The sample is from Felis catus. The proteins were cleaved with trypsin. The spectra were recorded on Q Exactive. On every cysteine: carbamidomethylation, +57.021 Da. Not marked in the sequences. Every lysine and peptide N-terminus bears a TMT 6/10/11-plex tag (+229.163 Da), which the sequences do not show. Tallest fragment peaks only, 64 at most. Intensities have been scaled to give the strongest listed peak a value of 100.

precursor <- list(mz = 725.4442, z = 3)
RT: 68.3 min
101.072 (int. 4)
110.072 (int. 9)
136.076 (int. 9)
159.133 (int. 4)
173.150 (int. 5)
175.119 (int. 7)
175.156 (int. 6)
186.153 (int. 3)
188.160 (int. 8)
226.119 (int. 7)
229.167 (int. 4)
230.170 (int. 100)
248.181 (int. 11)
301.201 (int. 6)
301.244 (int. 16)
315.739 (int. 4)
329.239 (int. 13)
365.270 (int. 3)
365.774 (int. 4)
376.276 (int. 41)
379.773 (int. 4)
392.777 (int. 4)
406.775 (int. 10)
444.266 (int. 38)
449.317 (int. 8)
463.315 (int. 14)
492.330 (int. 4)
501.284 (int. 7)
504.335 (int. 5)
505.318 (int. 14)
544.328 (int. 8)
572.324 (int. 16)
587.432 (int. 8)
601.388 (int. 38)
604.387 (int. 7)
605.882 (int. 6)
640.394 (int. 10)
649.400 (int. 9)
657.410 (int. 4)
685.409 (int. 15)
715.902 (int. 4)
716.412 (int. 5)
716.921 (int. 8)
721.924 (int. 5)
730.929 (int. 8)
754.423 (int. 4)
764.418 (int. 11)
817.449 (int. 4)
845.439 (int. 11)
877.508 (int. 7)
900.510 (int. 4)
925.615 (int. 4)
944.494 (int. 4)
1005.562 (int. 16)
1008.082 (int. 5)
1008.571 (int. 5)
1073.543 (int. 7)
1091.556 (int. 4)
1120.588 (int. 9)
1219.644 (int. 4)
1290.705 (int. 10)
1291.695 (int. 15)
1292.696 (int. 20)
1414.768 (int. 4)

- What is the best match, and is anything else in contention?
  - KPQLPSTSYIPQK | 0.99

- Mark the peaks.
  230.170 → intact tag
376.276 → y1
601.388 → y3
463.315 → b4^2
640.394 → b8-H2O^2
406.775 → b3^2
136.076 → immonium Y
649.400 → b8^2
730.929 → b9^2
587.432 → b1
301.201 → y3^2
605.882 → b7^2
721.924 → b9-H2O^2
504.335 → y2
101.072 → immonium Q
925.615 → b4

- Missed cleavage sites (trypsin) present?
  Missed sites: 0.

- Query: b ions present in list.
  b1, b3, b4, b7, b8 and b9.

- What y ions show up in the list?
  y1, y2 and y3.